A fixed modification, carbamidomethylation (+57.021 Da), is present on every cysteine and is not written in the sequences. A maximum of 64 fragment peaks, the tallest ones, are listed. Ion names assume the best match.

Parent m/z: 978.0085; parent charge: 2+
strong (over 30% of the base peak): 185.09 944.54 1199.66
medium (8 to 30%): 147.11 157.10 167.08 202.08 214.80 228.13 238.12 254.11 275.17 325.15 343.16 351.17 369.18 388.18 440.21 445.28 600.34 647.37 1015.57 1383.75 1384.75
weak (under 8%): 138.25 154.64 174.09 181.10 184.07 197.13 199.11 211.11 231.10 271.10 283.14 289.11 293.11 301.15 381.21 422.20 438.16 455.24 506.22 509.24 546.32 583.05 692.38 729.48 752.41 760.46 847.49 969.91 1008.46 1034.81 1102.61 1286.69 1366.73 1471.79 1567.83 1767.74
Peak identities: {"y1": 147.11, "int(SP-CO)": 157.10, "int(SP-H2O)": 167.08, "int(SN-CO)": 174.09, "int(SN-H2O)": 184.07, "int(SP)": 185.09, "int(SN)": 202.08, "int(GLG)": 228.13, "int(SNS-H2O)": 271.10, "y3": 275.17, "b3-H2O": 283.14, "int(SNS)": 289.11, "b3": 301.15, "int(SPSA)": 343.16, "int(SPSP)": 369.18, "b4": 388.18, "int(PSPSA)": 440.21, "y5": 445.28, "y6": 546.32, "y13 2+": 600.34, "y7": 647.37, "y15 2+": 692.38, "y8": 760.46, "y9": 847.49, "y10": 944.54, "y11": 1015.57, "y12": 1102.61, "y13": 1199.66, "y14": 1286.69, "y15-NH3": 1366.73, "y15": 1383.75, "y15 iso1": 1384.75, "y17": 1567.83}
Assignment: VSNSPSPSPSAPSLTTGLGAK [firm, 99%]
Theoretical neutral mass: 1954.0007 Da; Precursor error: +0.9 ppm; Matched intensity: 74%; Protein: Protein SCP160 (SCP160, P06105); Protein's organism: Saccharomyces cerevisiae; Neutral mass: 1954.002 Da

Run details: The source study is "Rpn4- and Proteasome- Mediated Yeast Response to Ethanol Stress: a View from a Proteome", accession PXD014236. Sample: Saccharomyces cerevisiae. Cells lysed by sonication in ProteaseMAX, reduced, alkylated, trypsin digested, desalted on Oasis HLB. Nano LC C18 (120 min gradient) on Q Exactive HF, DDA top 15. The sample: medium: YPD. Proteins were proteolysed with trypsin. Source instrument: Q Exactive HF.